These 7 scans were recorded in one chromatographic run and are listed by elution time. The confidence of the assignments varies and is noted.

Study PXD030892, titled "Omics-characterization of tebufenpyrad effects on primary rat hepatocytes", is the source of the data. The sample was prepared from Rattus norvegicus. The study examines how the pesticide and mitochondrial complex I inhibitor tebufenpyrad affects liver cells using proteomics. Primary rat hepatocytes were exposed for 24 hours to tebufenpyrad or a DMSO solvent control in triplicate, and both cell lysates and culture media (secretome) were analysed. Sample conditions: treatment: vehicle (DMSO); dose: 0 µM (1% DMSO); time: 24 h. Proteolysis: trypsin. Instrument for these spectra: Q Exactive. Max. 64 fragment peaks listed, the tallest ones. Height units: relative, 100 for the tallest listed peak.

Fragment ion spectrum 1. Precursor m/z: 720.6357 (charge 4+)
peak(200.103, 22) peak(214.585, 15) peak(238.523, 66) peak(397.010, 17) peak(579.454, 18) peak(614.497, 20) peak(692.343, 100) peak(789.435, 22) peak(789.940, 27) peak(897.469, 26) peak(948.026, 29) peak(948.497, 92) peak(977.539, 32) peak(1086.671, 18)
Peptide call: AQESKDILVTSEDGITTITFNRPSKK via the M+1 peak
Posterior probability: 0.60
Interpreted peaks: {"b2+": 200.103, "y14++": 789.435, "y14++ isotope": 789.940, "y16++": 897.469, "y8+": 977.539}

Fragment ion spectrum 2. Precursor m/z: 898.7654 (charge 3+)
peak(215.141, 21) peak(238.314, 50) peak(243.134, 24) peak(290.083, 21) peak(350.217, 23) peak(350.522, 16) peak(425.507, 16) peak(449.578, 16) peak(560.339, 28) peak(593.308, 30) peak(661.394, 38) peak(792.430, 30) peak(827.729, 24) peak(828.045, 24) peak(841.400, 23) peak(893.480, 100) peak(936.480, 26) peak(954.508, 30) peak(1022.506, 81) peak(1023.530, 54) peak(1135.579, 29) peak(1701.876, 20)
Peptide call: VIHNEFTLGEEC[Carbamidomethyl]ELETMTGEKVK via the M+1 peak
Posterior probability: 0.90
Share of listed intensity explained: 63%
From protein: Fatty acid-binding protein, liver (Fabp1, P02692)
Protein positions: 58-80
Interpreted peaks: {"TL internal": 215.141, "EL internal": 243.134, "EC[Carbamidomethyl] internal": 290.083, "b3+": 350.217, "y5+": 560.339, "b5+": 593.308, "y6+": 661.394, "y7+": 792.430, "y8+": 893.480, "b8-H2O+": 936.480, "b8+": 954.508, "y9+": 1022.506}

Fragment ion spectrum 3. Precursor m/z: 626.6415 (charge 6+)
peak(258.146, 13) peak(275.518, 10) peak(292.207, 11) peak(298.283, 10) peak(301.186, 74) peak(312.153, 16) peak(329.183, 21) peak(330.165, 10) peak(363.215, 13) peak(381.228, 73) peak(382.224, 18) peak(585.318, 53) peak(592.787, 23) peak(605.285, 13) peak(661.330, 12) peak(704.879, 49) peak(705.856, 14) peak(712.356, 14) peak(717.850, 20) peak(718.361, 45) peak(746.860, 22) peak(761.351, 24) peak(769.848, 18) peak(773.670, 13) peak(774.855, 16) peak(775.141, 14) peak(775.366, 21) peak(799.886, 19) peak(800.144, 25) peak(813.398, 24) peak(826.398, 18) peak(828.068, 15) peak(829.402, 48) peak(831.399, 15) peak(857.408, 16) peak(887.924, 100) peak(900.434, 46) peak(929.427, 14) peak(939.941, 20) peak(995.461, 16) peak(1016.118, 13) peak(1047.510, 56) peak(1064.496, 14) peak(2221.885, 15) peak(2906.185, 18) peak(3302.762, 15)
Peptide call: ASGIIDTLFQDRFFTHEPQDIHHFSPMGFPHK via the M+2 peak
Posterior probability: 0.90
Share of listed intensity explained: 50%
From protein: Clusterin (Clu, P05371)
Protein positions: 182-213
Interpreted peaks: {"SGI internal": 258.146, "a4+": 301.186, "IDT-H2O internal": 312.153, "b4+": 329.183, "IDT internal": 330.165, "y3-H2O+": 363.215, "y3+": 381.228, "y5+": 585.318, "y10++": 592.787, "y11++": 661.330, "y12++": 717.850, "y13++": 775.366, "y7+": 813.398, "y15++": 887.924, "y8+": 900.434, "y9+": 1047.510}

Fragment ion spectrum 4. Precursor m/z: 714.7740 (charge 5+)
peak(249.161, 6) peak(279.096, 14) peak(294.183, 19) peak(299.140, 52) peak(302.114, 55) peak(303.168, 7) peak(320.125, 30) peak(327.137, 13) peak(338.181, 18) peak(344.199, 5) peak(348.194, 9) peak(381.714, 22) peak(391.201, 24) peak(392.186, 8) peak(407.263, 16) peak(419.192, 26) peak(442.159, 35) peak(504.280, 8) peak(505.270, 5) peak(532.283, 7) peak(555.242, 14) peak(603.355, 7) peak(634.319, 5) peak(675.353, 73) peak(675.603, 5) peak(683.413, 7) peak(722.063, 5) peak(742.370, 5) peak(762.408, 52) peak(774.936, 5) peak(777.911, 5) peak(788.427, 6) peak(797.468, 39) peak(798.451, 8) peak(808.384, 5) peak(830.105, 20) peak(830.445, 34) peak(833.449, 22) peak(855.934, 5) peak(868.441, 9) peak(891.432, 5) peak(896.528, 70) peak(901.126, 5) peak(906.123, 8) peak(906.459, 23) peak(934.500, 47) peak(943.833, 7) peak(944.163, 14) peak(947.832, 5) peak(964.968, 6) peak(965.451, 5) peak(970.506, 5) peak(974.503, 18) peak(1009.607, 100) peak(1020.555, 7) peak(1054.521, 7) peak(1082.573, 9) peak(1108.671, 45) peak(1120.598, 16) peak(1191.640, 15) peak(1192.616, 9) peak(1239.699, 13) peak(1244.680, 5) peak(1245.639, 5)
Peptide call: ALYYDLINNPDIHSTYKELLASVTAPEKNFK via the M+2 peak
Posterior probability: 0.80
Other candidates: ALYYDLINN[Deamidated]PDIHSTYKELLASVTAPEKNFK via the M+1 peak [0.05]
The 1 Da shift has two readings: isotope or deamidation.
From protein: Alpha-2 antiplasmin (Serpinf1, Q68G45)
Protein positions: 107-137
Interpreted peaks for the leading candidate: {"y2+": 294.183, "IHS internal": 338.181, "b3+": 348.194, "y6++": 381.714, "y3-NH3+": 391.201, "YYD internal": 442.159, "YDLI internal": 505.270, "LYYD internal": 555.242, "y6+": 762.408, "y22+++": 830.105, "y22+++ isotope": 830.445, "y7+": 833.449, "y24+++": 906.123, "y24+++ isotope": 906.459, "y8+": 934.500, "y25+++": 943.833, "y25+++ isotope": 944.163, "y10+": 1120.598, "y11+": 1191.640, "y22++": 1244.680}

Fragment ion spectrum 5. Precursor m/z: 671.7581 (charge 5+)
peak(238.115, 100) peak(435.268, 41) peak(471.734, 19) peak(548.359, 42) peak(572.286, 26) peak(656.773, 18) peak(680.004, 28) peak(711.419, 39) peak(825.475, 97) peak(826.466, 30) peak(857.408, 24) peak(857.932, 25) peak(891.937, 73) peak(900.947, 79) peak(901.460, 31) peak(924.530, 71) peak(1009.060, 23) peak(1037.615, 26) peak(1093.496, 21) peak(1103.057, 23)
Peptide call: DKTQGKIEHVFSDLDSPASFILVNYIFLR via the M+2 peak
Posterior probability: 0.85
Share of listed intensity explained: 56%
From protein: Corticosteroid-binding globulin (Serpina6, P31211)
Protein positions: 168-196
Interpreted peaks: {"y3+": 435.268, "y4+": 548.359, "y5+": 711.419, "y6+": 825.475, "b16-H2O++": 891.937, "b16++": 900.947, "y7+": 924.530, "y8+": 1037.615}

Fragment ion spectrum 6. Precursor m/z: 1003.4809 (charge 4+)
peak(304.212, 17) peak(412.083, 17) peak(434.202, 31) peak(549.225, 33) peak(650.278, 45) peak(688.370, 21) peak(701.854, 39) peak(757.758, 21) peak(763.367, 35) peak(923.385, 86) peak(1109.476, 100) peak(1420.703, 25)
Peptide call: LALFDQPGSGAYTVILNQLTTQDSGFYWC[Carbamidomethyl]LTDGDSR via the M+1 peak
Posterior probability: 0.55
Interpreted peaks: {"y4+": 434.202, "y5+": 549.225, "y6+": 650.278, "b6+": 688.370, "y7+": 763.367, "y8+": 923.385, "y9+": 1109.476, "b14+": 1420.703}

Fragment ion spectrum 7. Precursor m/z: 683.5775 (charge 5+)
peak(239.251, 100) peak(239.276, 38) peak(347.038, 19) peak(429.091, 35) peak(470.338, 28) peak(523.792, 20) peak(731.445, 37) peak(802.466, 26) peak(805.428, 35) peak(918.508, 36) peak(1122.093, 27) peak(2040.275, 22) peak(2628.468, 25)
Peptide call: LSRADVYLVQVLYHVEELDPSALANFPLLK via the M+1 peak
Posterior probability: 0.60
Interpreted peaks: {"y4+": 470.338, "y6+": 731.445, "y7+": 802.466, "b7+": 805.428, "b8+": 918.508, "b19++": 1122.093}